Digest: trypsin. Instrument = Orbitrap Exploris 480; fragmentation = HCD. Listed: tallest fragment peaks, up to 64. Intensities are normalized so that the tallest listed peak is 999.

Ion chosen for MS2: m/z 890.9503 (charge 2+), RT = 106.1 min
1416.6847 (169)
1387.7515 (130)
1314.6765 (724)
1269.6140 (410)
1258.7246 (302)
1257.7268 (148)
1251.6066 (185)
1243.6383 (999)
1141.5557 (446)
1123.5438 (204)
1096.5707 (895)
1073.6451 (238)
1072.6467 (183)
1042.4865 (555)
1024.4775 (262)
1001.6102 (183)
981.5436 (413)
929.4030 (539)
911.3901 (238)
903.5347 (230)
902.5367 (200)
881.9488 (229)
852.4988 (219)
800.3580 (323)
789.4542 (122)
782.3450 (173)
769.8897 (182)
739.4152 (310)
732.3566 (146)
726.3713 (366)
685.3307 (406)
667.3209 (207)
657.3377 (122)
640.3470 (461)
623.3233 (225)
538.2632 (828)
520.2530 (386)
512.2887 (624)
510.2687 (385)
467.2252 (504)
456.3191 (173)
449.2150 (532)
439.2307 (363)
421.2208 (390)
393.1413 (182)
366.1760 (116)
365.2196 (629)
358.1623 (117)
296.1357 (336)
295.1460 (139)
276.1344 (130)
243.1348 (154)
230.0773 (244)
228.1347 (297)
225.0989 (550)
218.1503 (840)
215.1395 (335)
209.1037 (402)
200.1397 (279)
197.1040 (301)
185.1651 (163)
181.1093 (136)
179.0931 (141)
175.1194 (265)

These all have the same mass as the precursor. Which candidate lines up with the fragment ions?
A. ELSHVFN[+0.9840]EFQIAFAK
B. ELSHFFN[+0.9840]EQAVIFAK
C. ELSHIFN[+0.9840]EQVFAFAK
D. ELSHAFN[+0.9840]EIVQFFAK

ELSHAFN[+0.9840]EIVQFFAK, choice D. Tally of matched b and y ions: 8 for A, 8 for B, 8 for C and 22 for D.

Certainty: almost certain, 99%
Peak annotations: 181.1093 int. HA-CO, 197.1040 int. SH-CO, 200.1397 y_2-H2O, 209.1037 int. HA, 215.1395 a_2, 218.1503 y_2, 225.0989 int. SH, 228.1347 int. VQ, 243.1348 b_2, 276.1344 int. QF, 295.1460 int. FF, 296.1357 int. SHA, 358.1623 int. N[+0.9840]EI, 365.2196 y_3, 439.2307 a_4, 449.2150 b_4-H2O, 467.2252 b_4, 510.2687 a_5, 512.2887 y_4, 520.2530 b_5-H2O, 538.2632 b_5, 623.3233 y_5-NH3, 640.3470 y_5, 657.3377 a_6, 667.3209 b_6-H2O, 685.3307 b_6, 726.3713 y_12(2+), 739.4152 y_6, 769.8897 y_13(2+), 782.3450 b_7-H2O, 800.3580 b_7, 852.4988 y_7, 881.9488 p-H2O(2+), 911.3901 b_8-H2O, 929.4030 b_8, 981.5436 y_8, 1024.4775 b_9-H2O, 1042.4865 b_9, 1096.5707 y_9, 1123.5438 b_10-H2O, 1141.5557 b_10, 1243.6383 y_10, 1251.6066 b_11-H2O, 1269.6140 b_11, 1314.6765 y_11, 1416.6847 b_12